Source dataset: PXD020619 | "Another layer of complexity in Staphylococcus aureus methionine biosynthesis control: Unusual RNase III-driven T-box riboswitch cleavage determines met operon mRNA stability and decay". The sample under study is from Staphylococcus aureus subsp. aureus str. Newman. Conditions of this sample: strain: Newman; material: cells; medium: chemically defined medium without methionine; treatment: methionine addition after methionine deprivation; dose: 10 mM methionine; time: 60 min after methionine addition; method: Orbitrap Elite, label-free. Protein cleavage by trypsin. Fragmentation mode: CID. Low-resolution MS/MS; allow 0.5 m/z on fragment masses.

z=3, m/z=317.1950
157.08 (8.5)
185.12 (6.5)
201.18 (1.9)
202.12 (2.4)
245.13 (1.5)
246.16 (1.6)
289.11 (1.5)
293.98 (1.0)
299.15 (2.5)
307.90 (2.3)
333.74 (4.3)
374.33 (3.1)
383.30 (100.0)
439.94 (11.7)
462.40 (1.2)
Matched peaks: {"333.74": "y5^2", "383.30": "y6^2 +V", "439.94": "y7^2 +L", "185.12": "b2 +AL", "374.33": "y6-H2O^2", "157.08": "a2"}
Candidate: ALVDKYLK (90%)
Modified residues: none
Elemental formula: C45H76N10O12
Error: -1.3 ppm
Bond coverage: 3 of 7
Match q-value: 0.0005
Protein: ATP synthase subunit b (atpF, A6QIV1)
Residues: 161-168
Species: Staphylococcus aureus
Neutral mass: 948.563 Da
Residues the ladder does not order: D4-K8